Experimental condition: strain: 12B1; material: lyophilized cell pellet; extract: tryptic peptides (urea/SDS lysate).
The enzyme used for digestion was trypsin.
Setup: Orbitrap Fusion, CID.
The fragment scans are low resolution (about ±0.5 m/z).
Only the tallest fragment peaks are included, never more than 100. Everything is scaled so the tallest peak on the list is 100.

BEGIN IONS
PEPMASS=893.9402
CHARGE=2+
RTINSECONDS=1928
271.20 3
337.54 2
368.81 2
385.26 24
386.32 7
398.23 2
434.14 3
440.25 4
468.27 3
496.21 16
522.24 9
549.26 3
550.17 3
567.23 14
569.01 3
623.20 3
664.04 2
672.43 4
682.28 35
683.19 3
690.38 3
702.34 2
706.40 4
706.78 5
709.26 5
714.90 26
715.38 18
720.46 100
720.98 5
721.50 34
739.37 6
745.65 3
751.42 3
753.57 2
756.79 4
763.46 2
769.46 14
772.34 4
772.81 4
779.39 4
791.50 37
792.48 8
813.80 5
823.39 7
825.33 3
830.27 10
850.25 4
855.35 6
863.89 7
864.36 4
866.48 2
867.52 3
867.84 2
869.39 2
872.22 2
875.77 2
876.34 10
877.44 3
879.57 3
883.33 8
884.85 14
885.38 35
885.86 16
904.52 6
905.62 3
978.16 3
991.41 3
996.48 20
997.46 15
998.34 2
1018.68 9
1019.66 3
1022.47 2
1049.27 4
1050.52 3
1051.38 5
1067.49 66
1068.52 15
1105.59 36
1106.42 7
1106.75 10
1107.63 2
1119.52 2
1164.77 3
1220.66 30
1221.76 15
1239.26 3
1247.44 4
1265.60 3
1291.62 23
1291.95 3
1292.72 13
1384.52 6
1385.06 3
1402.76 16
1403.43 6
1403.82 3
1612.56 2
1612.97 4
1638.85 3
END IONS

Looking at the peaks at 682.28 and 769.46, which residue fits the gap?
The gap comes to 87.18. The residue that fits is serine (S), residue mass 87.03.

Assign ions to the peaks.
271.20 (y(2)-17), 385.26 (y(3)), 386.32 (y(3)+i), 468.27 (a(5)), 496.21 (b(5)), 522.24 (y(4)), 549.26 (b(6)-18), 567.23 (b(6)), 682.28 (b(7)), 683.19 (b(7)+i), 714.90 (y(13)^2), 720.46 (y(6)), 769.46 (b(8)), 791.50 (y(7)), 792.48 (y(7)+i), 855.35 (a(9)), 883.33 (b(9)), 885.38 (prec-18^2), 885.86 (prec-17^2), 904.52 (y(8)), 905.62 (y(8)+i), 996.48 (b(10)), 997.46 (b(10)+i), 1018.68 (y(9)), 1019.66 (y(9)+i), 1067.49 (b(11)), 1068.52 (b(11)+i), 1105.59 (y(10)), 1106.42 (y(10)+i), 1220.66 (y(11)), 1221.76 (y(11)+i), 1265.60 (b(13)), 1291.62 (y(12)), 1402.76 (b(14))

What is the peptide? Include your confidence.
#1 AATDHADSNLAPTHPIR | 0.99